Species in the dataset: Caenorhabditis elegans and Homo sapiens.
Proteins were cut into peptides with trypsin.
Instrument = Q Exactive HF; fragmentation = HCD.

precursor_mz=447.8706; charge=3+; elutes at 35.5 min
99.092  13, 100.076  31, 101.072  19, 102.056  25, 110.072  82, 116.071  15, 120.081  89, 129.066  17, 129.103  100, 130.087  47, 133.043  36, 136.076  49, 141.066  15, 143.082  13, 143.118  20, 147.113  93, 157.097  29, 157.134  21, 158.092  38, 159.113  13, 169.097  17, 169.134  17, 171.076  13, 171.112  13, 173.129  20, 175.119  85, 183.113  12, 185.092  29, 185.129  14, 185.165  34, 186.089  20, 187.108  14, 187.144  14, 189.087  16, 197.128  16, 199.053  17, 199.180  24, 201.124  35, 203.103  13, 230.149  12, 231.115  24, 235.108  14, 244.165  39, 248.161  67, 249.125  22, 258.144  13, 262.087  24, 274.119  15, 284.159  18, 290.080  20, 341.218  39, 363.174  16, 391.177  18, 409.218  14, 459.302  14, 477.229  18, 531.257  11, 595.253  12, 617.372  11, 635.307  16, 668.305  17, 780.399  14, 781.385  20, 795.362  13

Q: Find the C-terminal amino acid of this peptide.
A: K, that is, lysine.

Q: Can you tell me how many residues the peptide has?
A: The peptide has 11 residues.

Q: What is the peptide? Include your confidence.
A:
* C[+57.0215]EVLDHC[+57.0215]SPPK	99%

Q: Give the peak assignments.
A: E immonium at 102.056 | H immonium at 110.072 | y_1-H2O at 129.103 | y_1-NH3 at 130.087 | a_1 at 133.043 | y_1 at 147.113 | y_3²⁺ at 171.112 | y_2 at 244.165 | a_2 at 262.087 | b_2 at 290.080 | y_3 at 341.218 | y_6²⁺ at 363.174 | y_8²⁺ at 477.229

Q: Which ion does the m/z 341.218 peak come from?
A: m/z 341.218 is identified as y_3, representing the last 3 residues (PPK), charge 1+.

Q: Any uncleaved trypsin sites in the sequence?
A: No, none.

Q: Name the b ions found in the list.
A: b2.